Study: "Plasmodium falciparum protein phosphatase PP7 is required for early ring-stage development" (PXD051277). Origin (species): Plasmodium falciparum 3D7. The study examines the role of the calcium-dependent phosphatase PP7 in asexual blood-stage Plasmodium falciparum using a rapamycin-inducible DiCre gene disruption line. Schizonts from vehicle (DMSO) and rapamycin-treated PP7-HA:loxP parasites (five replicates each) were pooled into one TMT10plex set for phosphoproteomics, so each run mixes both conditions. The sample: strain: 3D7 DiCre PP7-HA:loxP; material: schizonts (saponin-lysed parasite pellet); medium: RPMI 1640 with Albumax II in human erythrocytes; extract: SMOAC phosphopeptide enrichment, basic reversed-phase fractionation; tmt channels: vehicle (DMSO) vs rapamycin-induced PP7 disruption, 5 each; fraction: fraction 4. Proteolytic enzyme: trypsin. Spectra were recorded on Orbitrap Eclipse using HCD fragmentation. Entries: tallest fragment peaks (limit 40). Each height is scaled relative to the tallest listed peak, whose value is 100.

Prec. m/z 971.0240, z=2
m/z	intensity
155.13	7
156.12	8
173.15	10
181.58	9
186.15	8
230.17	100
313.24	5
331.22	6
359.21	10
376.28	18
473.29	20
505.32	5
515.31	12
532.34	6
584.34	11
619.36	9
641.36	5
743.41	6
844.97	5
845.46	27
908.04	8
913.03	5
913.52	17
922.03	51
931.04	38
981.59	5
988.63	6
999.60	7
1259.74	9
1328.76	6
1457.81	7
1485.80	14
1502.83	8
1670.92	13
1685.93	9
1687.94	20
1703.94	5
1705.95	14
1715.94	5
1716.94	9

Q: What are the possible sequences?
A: [TMT6plex]-ERS[Phospho]GK[TMT6plex]PENEK[TMT6plex] (prob. 99%)

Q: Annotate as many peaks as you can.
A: 230.17 is intact tag, 922.03 is parent-H3PO4 2+, 845.46 is y5, 376.28 is y1, 515.31 is b2, 584.34 is b3-H3PO4, 359.21 is b1, 619.36 is y3, 1259.74 is y7, 1328.76 is y8-H3PO4, 331.22 is a1, 505.32 is y2, 641.36 is b4-H3PO4

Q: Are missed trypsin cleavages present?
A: 1, located after R2.

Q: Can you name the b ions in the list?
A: b1 and b2.